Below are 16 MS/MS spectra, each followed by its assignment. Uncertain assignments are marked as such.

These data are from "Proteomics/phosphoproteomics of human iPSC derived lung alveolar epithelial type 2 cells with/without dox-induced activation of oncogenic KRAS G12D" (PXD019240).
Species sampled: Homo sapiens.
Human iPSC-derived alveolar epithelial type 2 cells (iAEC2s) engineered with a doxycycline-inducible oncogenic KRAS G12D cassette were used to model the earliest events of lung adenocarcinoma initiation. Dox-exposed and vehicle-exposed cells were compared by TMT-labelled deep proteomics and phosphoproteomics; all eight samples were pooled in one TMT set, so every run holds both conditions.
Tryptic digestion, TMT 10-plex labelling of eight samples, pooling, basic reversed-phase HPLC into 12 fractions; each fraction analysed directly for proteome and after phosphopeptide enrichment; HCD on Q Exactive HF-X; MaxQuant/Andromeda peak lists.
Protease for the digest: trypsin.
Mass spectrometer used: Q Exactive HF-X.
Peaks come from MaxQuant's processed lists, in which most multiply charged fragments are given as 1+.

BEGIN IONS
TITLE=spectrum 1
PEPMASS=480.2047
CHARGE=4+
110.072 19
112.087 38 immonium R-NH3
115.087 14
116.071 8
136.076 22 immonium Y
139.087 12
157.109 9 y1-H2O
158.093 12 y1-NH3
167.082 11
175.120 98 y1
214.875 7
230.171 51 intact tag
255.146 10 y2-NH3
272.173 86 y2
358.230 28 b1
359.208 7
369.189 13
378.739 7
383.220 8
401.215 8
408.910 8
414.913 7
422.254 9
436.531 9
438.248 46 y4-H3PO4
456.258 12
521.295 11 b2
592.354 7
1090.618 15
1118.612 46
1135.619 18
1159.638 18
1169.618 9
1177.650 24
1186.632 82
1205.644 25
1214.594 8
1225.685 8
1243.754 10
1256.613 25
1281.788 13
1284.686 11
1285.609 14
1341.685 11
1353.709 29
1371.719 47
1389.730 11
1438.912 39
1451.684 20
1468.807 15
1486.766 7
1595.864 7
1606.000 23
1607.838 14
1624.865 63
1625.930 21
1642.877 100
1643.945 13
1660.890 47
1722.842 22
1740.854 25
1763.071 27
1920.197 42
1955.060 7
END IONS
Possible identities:
* [+229.1629]-QYS[+79.9663]RQSRS[+79.9663]PS[+79.9663]PR (prob. 45%)
* [+229.1629]-QYSRQS[+79.9663]RS[+79.9663]PS[+79.9663]PR (prob. 20%)
* [+229.1629]-QYS[+79.9663]RQS[+79.9663]RS[+79.9663]PSPR (prob. 10%)
* [+229.1629]-QYS[+79.9663]RQS[+79.9663]RSPS[+79.9663]PR (prob. 5%)
The peaks do not settle the modification site.

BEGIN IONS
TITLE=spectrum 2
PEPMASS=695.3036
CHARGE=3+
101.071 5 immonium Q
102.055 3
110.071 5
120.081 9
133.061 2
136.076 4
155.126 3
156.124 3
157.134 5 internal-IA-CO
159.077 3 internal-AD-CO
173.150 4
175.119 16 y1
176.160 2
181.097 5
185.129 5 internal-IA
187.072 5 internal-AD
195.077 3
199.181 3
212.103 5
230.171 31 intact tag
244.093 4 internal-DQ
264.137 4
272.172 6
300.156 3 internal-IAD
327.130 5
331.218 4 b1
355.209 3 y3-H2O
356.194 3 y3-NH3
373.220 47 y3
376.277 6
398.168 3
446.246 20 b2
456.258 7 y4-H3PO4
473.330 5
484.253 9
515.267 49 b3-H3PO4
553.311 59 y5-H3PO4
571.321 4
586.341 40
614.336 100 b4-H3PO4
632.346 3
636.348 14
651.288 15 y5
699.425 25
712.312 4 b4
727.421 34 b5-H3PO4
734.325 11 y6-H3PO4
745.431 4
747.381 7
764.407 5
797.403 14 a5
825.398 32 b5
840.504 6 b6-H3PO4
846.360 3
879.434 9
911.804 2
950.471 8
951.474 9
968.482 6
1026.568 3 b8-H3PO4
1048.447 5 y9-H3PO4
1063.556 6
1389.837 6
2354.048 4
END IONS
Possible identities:
* [+229.1629]-TDS[+79.9663]VIIADQT[+79.9663]PT[+79.9663]PTR (prob. 99%)
Calculated mass: 2082.8880 Da | Mass error: +0.5 ppm | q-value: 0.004 | From protein: Cyclic AMP-dependent transcription factor ATF-7 (ATF7, P17544)

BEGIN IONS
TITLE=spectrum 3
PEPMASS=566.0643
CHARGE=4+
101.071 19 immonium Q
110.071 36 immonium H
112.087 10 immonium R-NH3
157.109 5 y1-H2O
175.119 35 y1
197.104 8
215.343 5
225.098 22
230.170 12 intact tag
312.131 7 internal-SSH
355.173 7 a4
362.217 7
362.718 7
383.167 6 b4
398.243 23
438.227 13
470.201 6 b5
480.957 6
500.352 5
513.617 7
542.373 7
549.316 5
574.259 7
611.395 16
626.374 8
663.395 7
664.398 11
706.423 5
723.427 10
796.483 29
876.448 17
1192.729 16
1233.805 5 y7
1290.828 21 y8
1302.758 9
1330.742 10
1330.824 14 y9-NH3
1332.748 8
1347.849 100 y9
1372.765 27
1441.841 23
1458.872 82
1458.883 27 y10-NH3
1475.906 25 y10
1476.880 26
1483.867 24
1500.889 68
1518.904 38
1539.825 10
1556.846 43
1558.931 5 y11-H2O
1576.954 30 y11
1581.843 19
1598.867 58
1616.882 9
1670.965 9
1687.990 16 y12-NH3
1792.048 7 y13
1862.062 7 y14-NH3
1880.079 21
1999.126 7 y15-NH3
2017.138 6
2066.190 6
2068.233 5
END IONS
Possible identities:
* ASSHSSQTQGGGSVTK[+229.1629]K[+229.1629]R (prob. 90%)
Calculated mass: 2260.2290 Da | Mass error: -0.4 ppm | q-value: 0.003 | From protein: Prelamin-A/C (LMNA, P02545)

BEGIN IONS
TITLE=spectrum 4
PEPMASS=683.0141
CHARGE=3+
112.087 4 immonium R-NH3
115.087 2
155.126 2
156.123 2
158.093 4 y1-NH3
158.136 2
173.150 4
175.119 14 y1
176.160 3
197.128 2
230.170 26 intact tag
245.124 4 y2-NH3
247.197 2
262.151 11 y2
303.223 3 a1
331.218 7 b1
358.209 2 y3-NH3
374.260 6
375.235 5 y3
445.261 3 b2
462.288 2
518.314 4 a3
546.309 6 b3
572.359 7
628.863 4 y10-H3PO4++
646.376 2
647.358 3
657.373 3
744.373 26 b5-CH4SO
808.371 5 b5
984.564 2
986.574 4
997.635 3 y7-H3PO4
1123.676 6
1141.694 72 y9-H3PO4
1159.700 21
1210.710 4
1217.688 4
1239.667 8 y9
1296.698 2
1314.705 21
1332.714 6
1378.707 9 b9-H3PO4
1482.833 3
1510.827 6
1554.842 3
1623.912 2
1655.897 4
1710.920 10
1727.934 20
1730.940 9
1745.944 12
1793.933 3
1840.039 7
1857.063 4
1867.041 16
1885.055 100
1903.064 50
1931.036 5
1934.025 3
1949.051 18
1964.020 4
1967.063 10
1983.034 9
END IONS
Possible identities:
* [+229.1629]-TNTM[+15.9949]N[+0.9840]GSK[+229.1629]S[+79.9663]PVISR (prob. 75%)

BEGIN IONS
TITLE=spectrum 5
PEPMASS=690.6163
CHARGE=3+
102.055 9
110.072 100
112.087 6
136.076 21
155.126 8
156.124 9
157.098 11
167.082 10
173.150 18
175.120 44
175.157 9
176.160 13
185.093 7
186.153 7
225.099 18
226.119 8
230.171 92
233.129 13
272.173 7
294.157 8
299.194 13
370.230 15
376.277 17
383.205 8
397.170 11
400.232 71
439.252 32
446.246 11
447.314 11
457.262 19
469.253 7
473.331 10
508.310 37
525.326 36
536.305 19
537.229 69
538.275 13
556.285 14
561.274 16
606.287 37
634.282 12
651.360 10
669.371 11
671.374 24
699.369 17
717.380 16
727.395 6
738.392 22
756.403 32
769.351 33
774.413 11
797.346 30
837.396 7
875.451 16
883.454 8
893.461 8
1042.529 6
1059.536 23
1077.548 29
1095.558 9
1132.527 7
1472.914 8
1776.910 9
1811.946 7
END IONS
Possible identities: no peptide assigned

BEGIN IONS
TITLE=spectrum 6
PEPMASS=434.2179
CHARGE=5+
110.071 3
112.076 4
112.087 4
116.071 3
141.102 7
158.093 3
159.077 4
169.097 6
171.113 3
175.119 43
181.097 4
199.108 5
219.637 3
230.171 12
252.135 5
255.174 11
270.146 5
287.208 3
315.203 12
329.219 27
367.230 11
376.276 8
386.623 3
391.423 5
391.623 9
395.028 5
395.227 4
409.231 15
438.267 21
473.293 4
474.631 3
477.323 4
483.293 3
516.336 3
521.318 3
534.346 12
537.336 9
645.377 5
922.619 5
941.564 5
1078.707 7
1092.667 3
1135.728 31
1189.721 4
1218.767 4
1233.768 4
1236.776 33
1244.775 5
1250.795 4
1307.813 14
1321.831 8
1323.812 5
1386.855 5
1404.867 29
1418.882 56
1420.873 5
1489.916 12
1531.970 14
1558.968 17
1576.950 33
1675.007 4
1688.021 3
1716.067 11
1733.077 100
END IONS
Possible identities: no confident match

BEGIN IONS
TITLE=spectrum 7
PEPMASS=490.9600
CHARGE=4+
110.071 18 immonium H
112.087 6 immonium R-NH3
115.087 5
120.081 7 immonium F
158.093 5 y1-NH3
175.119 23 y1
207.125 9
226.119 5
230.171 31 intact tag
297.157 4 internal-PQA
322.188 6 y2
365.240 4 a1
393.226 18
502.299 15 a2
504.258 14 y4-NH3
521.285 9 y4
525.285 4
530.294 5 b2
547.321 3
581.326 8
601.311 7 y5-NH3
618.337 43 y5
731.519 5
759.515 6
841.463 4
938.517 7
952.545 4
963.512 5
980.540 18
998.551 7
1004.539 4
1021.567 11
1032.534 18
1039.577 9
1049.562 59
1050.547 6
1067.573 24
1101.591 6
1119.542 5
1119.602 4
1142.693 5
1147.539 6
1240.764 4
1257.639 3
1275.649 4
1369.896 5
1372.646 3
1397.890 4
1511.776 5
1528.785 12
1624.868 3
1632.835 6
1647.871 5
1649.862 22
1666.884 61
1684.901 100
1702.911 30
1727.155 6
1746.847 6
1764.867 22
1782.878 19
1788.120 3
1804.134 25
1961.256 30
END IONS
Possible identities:
* [+229.1629]-YHS[+79.9663]RS[+79.9663]RS[+79.9663]PQAFR (prob. 90%)
Calculated mass: 1959.8110 Da | Mass error: -0.1 ppm | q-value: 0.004 | From protein: E3 ubiquitin-protein ligase RBBP6 (RBBP6, Q7Z6E9)

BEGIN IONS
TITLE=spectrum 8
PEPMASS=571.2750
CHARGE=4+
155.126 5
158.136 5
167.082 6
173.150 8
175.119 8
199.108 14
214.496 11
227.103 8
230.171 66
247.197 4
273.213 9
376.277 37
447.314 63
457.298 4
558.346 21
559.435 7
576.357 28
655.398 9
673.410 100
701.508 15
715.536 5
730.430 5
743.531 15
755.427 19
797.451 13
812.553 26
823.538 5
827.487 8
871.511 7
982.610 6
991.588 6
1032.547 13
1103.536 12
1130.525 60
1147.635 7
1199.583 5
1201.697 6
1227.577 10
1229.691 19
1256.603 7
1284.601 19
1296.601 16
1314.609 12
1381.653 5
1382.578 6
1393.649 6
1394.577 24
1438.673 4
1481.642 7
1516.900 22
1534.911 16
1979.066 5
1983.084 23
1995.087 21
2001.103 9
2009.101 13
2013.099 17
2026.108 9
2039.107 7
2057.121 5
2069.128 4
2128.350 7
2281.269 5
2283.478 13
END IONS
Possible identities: no peptide assigned

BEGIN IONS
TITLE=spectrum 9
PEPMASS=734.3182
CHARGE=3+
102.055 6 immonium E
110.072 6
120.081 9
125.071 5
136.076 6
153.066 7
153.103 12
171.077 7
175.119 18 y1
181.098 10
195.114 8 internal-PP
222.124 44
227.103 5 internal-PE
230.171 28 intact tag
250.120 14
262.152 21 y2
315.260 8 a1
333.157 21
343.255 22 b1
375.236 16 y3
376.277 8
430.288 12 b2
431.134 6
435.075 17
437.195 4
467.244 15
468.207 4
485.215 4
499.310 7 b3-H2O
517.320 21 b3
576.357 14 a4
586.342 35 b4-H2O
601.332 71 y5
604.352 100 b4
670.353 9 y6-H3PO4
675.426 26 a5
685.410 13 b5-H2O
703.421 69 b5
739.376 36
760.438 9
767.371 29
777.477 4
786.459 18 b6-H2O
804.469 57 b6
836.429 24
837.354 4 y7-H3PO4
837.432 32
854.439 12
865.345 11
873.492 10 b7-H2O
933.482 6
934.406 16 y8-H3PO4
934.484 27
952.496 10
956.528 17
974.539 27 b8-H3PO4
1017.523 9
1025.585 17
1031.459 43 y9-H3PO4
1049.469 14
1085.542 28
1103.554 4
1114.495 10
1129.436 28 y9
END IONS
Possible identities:
* [+229.1629]-LSSSVTST[+79.9663]PPS[+79.9663]S[+79.9663]PELSR (prob. 85%)
* [+229.1629]-LSSSVTS[+79.9663]TPPS[+79.9663]S[+79.9663]PELSR (prob. 15%)
The peaks do not settle the modification site.
Calculated mass: 2199.9306 Da | Mass error: +1.0 ppm | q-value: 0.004 | From protein: Krueppel-like factor 6 (KLF6, Q99612)

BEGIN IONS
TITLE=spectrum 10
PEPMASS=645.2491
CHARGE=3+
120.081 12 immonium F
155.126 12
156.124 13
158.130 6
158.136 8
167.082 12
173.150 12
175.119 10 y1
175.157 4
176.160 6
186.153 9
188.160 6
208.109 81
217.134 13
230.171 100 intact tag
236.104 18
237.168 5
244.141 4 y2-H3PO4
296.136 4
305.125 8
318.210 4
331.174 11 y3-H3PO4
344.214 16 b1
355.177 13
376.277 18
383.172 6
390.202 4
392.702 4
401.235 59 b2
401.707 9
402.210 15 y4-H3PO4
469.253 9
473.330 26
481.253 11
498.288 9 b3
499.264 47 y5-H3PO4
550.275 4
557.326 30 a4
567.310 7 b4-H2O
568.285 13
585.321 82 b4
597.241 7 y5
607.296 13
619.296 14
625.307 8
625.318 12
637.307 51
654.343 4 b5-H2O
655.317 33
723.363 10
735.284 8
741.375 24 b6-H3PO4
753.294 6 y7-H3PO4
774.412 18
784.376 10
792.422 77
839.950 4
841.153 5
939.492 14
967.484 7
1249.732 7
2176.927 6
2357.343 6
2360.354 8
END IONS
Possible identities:
* [+229.1629]-NGPSSS[+79.9663]PFSS[+79.9663]PASS[+79.9663]R (prob. 65%)
* [+229.1629]-NGPSSS[+79.9663]PFS[+79.9663]SPASS[+79.9663]R (prob. 10%)
* [+229.1629]-NGPSSSPFS[+79.9663]S[+79.9663]PASS[+79.9663]R (prob. 10%)
* [+229.1629]-NGPSSS[+79.9663]PFSS[+79.9663]PAS[+79.9663]SR (prob. 5%)
The peaks do not settle the modification site.

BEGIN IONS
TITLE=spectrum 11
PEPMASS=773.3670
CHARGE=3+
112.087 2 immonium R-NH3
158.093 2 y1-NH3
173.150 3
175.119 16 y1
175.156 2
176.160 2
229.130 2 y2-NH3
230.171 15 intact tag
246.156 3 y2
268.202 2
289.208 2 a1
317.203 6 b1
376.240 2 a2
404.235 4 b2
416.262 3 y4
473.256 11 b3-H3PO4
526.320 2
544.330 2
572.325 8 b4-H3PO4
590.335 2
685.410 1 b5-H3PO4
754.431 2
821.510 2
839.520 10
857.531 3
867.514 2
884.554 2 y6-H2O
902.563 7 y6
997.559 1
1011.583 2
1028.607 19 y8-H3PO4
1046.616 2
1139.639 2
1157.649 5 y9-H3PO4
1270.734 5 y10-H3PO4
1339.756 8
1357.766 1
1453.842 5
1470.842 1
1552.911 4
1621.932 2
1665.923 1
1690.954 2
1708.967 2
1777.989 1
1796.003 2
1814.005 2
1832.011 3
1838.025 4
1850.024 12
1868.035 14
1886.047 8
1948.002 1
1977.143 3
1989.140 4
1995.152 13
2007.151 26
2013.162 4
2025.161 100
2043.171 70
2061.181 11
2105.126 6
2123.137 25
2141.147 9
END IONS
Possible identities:
* [+229.1629]-SSS[+79.9663]VLS[+79.9663]LEGS[+79.9663]EK[+229.1629]GLAR (prob. 90%)
Calculated mass: 2317.0775 Da | Mass error: +0.7 ppm | From protein: Pleckstrin homology domain-containing family G member 3 (PLEKHG3, A1L390)

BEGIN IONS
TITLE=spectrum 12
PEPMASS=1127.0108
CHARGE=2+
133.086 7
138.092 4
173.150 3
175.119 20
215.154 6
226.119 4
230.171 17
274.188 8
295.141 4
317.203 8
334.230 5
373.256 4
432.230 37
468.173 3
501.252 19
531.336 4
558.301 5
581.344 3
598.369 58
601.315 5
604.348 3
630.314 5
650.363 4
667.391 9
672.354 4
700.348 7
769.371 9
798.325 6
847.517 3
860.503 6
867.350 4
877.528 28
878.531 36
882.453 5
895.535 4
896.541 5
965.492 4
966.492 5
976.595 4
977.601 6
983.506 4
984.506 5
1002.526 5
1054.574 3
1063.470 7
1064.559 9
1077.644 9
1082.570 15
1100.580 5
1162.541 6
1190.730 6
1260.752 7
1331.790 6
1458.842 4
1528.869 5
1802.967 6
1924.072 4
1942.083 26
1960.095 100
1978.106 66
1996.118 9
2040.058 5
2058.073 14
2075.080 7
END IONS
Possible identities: not identified

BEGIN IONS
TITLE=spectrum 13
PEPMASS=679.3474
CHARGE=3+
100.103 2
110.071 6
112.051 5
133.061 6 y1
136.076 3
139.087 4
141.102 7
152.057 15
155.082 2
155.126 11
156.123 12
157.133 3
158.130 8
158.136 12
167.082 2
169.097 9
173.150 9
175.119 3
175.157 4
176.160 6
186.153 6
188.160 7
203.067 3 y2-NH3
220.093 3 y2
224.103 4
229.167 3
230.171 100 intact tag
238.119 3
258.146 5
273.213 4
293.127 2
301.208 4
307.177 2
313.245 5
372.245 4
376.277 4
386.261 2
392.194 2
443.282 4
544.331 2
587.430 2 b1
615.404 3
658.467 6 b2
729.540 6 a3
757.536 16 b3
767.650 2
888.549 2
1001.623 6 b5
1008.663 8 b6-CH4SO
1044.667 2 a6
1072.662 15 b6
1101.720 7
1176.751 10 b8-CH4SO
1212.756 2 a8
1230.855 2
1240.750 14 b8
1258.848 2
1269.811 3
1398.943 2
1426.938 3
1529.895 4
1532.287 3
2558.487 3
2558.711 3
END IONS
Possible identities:
* [+229.1629]-K[+229.1629]AVPM[+15.9949]APAPAS[+79.9663]PGSSN (prob. 80%)
* [+229.1629]-K[+229.1629]AVPM[+15.9949]APAPASPGS[+79.9663]SN (prob. 15%)
The peaks do not settle the modification site.
From protein: Microtubule-associated protein 1S (MAP1S, Q66K74)

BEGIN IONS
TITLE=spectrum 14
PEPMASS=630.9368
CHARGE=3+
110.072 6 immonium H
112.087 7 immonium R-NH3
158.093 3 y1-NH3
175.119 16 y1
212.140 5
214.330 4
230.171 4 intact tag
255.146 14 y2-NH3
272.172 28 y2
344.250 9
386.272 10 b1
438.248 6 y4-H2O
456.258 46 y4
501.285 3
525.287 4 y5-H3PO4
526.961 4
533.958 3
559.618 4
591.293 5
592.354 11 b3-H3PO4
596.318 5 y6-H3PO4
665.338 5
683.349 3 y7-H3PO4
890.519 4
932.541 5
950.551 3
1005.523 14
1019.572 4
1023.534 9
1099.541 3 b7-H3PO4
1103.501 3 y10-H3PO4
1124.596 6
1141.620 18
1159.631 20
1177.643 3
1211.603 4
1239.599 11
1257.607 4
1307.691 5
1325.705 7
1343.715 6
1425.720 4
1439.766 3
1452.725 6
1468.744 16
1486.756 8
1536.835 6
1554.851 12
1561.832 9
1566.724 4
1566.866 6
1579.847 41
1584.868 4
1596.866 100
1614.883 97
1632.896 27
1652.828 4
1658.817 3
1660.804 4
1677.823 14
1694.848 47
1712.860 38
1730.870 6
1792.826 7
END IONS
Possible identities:
* [+229.1629]-RHS[+79.9663]PS[+79.9663]RSAS[+79.9663]PSPR (prob. 65%)
* [+229.1629]-RHS[+79.9663]PSRS[+79.9663]AS[+79.9663]PSPR (prob. 20%)
* [+229.1629]-RHS[+79.9663]PS[+79.9663]RSASPS[+79.9663]PR (prob. 10%)
The peaks do not settle the modification site.
From protein: Serine/arginine repetitive matrix protein 1 (SRRM1, Q8IYB3)

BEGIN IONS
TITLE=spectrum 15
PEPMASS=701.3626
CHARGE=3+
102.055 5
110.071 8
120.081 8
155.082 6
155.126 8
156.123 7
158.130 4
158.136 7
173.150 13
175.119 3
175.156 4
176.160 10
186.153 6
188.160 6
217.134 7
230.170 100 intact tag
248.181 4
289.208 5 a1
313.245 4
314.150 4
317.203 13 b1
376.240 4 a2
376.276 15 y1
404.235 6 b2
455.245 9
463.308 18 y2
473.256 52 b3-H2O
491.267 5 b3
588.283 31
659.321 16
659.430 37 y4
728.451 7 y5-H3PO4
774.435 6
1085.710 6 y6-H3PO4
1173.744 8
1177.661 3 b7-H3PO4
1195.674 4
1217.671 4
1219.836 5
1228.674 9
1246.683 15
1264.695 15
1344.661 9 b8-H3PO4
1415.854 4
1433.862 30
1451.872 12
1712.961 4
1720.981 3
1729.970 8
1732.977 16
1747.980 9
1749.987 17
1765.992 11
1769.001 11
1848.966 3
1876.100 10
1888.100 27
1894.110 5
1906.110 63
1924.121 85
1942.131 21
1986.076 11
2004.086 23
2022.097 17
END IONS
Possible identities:
* [+229.1629]-SSSPYS[+79.9663]K[+229.1629]S[+79.9663]PVSK[+229.1629] at M+1 (prob. 40%)
* [+229.1629]-SSS[+79.9663]PYSK[+229.1629]S[+79.9663]PVSK[+229.1629] at M+1 (prob. 20%)
* [+229.1629]-SSSPY[+79.9663]SK[+229.1629]S[+79.9663]PVSK[+229.1629] at M+1 (prob. 5%)
The peaks do not settle the modification site.

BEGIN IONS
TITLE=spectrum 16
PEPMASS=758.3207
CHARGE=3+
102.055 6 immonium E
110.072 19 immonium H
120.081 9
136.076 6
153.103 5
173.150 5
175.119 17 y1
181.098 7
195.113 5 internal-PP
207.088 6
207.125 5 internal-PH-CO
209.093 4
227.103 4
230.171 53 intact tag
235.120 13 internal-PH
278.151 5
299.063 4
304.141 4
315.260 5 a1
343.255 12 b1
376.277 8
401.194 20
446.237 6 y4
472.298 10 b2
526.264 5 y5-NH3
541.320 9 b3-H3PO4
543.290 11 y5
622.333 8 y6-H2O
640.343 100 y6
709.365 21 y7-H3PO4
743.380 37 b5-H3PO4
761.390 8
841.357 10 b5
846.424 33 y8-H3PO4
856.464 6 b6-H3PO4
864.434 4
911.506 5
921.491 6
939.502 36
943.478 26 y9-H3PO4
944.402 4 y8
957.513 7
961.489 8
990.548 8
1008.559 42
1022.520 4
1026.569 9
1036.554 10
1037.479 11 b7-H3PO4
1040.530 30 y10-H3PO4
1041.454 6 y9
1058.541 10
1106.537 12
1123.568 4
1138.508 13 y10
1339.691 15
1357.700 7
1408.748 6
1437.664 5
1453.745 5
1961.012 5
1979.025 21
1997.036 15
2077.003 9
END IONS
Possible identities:
* [+229.1629]-LES[+79.9663]SDLT[+79.9663]PPHS[+79.9663]PPPSSR (prob. 70%)
* [+229.1629]-LESS[+79.9663]DLT[+79.9663]PPHS[+79.9663]PPPSSR (prob. 30%)
The peaks do not settle the modification site.
From protein: Pleckstrin homology domain-containing family G member 2 (PLEKHG2, Q9H7P9)